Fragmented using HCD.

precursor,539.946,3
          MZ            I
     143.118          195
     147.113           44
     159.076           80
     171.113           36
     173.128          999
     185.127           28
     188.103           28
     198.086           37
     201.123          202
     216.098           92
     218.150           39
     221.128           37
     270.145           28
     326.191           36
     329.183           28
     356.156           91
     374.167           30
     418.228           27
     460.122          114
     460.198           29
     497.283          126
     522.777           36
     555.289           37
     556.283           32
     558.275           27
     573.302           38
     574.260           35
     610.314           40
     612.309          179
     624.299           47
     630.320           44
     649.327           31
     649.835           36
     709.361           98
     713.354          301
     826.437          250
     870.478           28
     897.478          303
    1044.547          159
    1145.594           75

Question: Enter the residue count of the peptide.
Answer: Its length is 16 residues.

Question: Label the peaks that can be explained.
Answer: 173.128: a2 | 897.478: y9 | 713.354: y7 | 826.437: y8 | 201.123: b2 | 612.309: y6 | 1044.547: y10 | 709.361: y14(2+) | 216.098: int(NT) | 159.076: int(SA) | 1145.594: y11 | 630.320: y12(2+) | 147.113: y1 | 218.150: y2 | 573.302: y11(2+) | 555.289: y5 | 198.086: int(NT-H2O) | 522.777: y10(2+) | 374.167: int(SANT) | 270.145: b3-H2O | 185.127: int(AI) | 329.183: y3-H2O | 188.103: int(NT-CO) | 418.228: y4

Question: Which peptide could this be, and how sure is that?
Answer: SLSANTFAITGHAEAK
Conf.: 0.99
Other contenders: -

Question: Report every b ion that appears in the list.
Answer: b2.

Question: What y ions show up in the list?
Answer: y1, y2, y4, y5, y6, y7, y8, y9, y10, y11, y12 and y14.